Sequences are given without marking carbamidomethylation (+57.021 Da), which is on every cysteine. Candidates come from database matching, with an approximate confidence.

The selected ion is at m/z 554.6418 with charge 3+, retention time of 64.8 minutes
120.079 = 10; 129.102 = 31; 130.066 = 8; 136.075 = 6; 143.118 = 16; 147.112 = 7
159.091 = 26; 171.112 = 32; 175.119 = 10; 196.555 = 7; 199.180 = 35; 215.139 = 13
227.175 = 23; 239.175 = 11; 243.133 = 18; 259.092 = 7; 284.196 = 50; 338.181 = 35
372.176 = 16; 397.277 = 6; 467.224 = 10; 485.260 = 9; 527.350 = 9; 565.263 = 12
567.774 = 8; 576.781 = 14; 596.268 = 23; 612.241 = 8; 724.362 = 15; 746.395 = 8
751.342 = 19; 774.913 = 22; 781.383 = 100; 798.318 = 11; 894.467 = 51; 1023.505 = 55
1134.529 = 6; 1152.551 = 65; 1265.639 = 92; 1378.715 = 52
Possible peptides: {"LGLLLEELGKEEYR": "99%"}
Molecular formula: C75H124N18O24
Calculated monoisotopic mass: 1660.9036 Da
Precursor mass error: -0.0 ppm
Order not shown by the fragments: none
Peaks accounted for:
120.079 = 10 ?; 129.102 = 31 ?; 130.066 = 8 ?; 136.075 = 6 Y immonium; 143.118 = 16 a(2); 147.112 = 7 ?
159.091 = 26 ?; 171.112 = 32 b(2); 175.119 = 10 y(1); 196.555 = 7 ?; 199.180 = 35 int. LL-CO; 215.139 = 13 int. LE-CO
227.175 = 23 int. LL; 239.175 = 11 ?; 243.133 = 18 int. LE; 259.092 = 7 int. EE; 284.196 = 50 b(3); 338.181 = 35 y(2)
372.176 = 16 int. LEE; 397.277 = 6 b(4); 467.224 = 10 y(3); 485.260 = 9 int. LLEE; 527.350 = 9 ?; 565.263 = 12 ?
567.774 = 8 y(9)-H2O++; 576.781 = 14 y(9)++; 596.268 = 23 y(4); 612.241 = 8 ?; 724.362 = 15 y(5); 746.395 = 8 y(12)++
751.342 = 19 ?; 774.913 = 22 y(13)++; 781.383 = 100 y(6); 798.318 = 11 ?; 894.467 = 51 y(7); 1023.505 = 55 y(8)
1134.529 = 6 y(9)-H2O; 1152.551 = 65 y(9); 1265.639 = 92 y(10); 1378.715 = 52 y(11)

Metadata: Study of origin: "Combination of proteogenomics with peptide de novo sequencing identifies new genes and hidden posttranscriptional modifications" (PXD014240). Organism(s): Sordaria macrospora. Sample conditions: strain: R19027 (wild type); genotype: wild type; genome: PRJNA391581; material: mycelium; time: 7 days; medium: BMM liquid medium; method: trypsin digestion, pH 8. The proteins underwent trypsin digestion.